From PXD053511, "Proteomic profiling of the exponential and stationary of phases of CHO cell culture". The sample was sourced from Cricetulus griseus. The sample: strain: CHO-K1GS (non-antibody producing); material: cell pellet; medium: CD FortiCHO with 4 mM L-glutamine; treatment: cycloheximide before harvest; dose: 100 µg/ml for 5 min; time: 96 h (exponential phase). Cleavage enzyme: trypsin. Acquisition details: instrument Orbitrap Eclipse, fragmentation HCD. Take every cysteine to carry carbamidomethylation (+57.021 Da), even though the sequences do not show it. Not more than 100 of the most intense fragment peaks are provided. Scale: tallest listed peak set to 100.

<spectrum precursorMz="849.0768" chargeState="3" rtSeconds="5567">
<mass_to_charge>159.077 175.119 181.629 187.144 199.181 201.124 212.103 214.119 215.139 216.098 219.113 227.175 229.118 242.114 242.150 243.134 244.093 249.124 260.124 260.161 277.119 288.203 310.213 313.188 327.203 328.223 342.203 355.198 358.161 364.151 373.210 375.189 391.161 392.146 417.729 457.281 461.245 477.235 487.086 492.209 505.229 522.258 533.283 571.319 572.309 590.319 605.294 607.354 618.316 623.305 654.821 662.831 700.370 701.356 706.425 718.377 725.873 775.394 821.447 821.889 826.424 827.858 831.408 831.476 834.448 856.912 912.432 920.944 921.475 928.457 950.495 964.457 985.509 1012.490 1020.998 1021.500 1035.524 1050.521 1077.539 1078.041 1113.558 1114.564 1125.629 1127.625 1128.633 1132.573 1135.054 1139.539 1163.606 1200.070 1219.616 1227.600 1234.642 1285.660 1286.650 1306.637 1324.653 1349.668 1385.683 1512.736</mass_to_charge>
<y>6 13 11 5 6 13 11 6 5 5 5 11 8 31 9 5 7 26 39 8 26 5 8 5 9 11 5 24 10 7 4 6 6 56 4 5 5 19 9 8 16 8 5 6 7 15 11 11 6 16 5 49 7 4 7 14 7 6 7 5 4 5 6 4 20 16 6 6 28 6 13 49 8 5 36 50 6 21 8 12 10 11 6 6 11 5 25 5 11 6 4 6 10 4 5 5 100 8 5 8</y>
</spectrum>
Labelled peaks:
- 834.448: y7
- 417.729: y7^2
- 921.475: y8 +S
- 461.245: y8^2
- 1050.521: y9 +E
- 1163.606: y10 +L
- 1234.642: y11 +A
- 1349.668: y12 +D
- 1512.736: y13 +Y
- 856.912: y15^2 +AE
- 920.944: y16^2 +Q
- 964.457: y17^2 +S
- 1020.998: y18^2 +L
- 1077.539: y19^2 +I
- 1135.054: y20^2 +D
- 277.119: b2 +FE
- 392.146: b3 +D
- 505.229: b4 +I
- 618.316: b5 +L
- 912.432: y16-NH3^2
- 1012.490: y18-NH3^2
- 249.124: a2
- 364.151: a3
- 477.235: a4
- 590.319: a5
- 342.203: internal DIL
- 358.161: internal EDI
- 492.209: internal QAEY
- 1021.500: y18^2 M+1
- 1078.041: y19^2 M+1
Sequence: FEDILSQAEYDALESPSEAFRK (confidence 0.99)
Theoretical neutral mass: 2544.2020 Da | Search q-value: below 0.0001 | Neutral mass: 2544.209 Da | Order not shown by the fragments: F1-E2, A8-E9, P16-K22